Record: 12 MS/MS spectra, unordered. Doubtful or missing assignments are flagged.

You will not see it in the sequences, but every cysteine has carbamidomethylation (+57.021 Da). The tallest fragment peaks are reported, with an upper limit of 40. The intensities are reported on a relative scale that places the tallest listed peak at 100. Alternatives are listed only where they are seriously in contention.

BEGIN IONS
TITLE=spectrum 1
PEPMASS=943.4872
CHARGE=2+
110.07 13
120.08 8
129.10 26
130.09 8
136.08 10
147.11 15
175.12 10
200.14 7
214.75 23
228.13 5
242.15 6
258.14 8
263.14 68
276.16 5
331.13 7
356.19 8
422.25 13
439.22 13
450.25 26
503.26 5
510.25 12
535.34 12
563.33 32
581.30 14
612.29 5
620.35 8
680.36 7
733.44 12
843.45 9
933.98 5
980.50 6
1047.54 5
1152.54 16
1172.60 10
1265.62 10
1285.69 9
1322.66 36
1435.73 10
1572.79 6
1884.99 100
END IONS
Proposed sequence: no reliable match

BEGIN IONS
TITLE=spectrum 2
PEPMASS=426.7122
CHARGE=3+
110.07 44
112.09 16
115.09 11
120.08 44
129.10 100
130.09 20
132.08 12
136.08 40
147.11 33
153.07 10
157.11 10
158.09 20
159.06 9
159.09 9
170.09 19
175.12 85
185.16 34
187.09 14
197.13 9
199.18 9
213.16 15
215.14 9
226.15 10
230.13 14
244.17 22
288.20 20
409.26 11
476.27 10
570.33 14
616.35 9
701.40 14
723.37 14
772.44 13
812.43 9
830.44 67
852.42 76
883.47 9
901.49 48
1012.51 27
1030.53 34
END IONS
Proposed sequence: not identified

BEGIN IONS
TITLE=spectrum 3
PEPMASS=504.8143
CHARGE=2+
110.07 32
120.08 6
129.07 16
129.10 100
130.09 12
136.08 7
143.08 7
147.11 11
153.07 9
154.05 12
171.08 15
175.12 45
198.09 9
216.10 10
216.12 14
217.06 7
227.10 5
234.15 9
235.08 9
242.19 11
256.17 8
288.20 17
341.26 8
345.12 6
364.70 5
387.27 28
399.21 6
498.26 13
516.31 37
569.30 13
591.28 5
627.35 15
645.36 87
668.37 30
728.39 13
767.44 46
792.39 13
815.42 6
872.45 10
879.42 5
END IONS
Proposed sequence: IKVVAPPER, 0.90
Fragment ions: y1 175.12, b2 242.19, b3 341.26, y4 498.26, y5 569.30, y6 668.37, y7 767.44

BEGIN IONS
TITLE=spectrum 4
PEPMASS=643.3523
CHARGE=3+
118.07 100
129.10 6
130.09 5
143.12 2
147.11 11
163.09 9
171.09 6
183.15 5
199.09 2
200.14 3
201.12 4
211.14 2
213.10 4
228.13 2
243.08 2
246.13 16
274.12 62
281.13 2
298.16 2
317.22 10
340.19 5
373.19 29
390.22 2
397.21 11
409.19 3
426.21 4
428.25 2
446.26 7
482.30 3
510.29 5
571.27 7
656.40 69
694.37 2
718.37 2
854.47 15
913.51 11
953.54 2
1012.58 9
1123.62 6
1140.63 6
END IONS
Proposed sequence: no peptide assigned

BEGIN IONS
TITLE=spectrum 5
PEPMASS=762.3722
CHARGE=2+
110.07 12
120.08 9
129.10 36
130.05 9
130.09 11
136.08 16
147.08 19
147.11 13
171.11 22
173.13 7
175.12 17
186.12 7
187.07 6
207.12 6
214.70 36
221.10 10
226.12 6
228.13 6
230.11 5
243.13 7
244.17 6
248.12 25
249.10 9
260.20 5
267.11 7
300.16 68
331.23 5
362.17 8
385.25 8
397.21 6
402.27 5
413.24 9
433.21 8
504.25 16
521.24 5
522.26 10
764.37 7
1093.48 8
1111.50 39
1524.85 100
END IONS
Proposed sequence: IGELPPGPGDNTQTQ, 0.85
Fragment ions: y1-NH3 130.05, y1 147.08, b2 171.11, y2-H2O 230.11, y2 248.12, b3 300.16, a4 385.25, internal GELP 397.21, b4 413.24, internal PPGPGD 521.24, y11-H2O 1093.48, y11 1111.50

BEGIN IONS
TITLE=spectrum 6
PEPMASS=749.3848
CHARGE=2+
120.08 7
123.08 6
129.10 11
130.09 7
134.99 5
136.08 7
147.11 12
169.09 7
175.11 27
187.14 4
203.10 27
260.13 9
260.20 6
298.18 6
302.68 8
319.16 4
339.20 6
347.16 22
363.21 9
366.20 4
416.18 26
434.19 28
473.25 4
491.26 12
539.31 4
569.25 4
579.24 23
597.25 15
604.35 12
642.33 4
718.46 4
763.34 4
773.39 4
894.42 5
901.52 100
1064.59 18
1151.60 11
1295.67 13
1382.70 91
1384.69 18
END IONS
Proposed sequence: unassigned

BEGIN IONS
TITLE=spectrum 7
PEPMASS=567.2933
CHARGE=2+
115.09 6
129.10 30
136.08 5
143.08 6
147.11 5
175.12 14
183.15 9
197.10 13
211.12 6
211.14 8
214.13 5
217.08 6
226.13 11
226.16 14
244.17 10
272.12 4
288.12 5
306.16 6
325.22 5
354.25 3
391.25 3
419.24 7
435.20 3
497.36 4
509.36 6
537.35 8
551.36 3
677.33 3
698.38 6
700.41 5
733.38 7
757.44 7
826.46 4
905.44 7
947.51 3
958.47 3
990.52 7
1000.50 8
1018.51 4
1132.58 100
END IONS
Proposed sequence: TDAIDLSKDR, 0.65; alternatively ARVELEMER with an M+1 precursor, 0.15
Another sequence also explains some of the peaks.
Fragment ions, assuming the first: y1 175.12, b2 217.08, b3 288.12, y6 733.38

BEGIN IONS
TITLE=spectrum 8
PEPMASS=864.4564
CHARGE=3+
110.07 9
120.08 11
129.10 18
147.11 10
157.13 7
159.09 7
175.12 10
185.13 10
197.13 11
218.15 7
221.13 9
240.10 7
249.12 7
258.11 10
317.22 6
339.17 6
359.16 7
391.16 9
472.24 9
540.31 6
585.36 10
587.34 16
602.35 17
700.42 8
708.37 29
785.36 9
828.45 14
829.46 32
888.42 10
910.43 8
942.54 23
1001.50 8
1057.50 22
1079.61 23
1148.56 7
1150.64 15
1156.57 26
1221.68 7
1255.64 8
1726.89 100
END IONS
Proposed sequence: LAGQGILPVWKEEDLNPEPSTVAK, 0.90
Fragment ions: y1-H2O 129.10, y1 147.11, a2 157.13, imm W 159.09, b2 185.13, y2 218.15, y3 317.22, b6 540.31, y6 602.35, y8 828.45

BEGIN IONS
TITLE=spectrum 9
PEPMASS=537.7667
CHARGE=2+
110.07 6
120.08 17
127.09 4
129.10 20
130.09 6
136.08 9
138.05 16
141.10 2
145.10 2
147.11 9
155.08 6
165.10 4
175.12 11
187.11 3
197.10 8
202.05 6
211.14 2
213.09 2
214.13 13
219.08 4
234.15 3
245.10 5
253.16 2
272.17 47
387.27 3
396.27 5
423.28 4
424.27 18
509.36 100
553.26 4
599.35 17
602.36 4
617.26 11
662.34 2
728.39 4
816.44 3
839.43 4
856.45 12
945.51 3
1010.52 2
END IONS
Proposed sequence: VSPM[Oxidation]LSGDPR, 0.15; alternatively MSLQVEDPR, 0.10
Another sequence also explains some of the peaks.
Fragment ions, assuming the first: y1 175.12, b2 187.11, y2 272.17

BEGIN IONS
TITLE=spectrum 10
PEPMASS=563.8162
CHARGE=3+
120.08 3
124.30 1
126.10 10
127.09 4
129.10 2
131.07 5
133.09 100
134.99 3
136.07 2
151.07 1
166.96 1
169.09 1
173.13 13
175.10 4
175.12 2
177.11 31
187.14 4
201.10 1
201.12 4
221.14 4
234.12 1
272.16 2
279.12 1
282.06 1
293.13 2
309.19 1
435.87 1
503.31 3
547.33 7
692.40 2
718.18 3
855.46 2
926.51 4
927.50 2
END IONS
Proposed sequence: no confident match

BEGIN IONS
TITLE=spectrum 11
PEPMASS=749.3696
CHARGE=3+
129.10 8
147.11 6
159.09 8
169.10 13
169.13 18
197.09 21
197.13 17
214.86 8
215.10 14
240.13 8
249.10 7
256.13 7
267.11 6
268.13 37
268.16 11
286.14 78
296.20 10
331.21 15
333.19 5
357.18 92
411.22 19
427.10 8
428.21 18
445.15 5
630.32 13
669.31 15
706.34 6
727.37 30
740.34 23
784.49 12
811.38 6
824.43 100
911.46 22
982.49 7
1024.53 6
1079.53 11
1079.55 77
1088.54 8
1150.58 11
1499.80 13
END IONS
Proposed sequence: unidentified

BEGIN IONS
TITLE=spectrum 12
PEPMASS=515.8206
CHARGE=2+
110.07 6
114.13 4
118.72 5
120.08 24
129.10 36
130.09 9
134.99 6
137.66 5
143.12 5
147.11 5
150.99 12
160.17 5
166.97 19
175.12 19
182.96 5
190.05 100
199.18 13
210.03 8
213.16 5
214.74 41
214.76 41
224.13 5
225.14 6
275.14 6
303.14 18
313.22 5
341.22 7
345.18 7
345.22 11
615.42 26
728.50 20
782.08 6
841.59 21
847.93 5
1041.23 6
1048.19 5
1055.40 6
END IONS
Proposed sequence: [Acetyl]-M[Oxidation]IIGGIIKK, 0.70
Fragment ions: y1-H2O 129.10, y1-NH3 130.09, y1 147.11, b1 190.05, a2 275.14, b2 303.14, internal IIGG 341.22, y6 615.42, y7 728.50, y8 841.59

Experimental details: Sample: Brachypodium distachyon. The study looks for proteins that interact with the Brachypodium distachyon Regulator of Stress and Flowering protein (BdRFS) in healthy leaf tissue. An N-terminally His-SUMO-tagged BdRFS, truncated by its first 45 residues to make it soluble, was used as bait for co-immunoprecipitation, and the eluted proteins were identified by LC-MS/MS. Cleavage enzyme: trypsin. Instrument for these spectra: Q Exactive HF. Note that fragments of known charge are reported as if singly charged.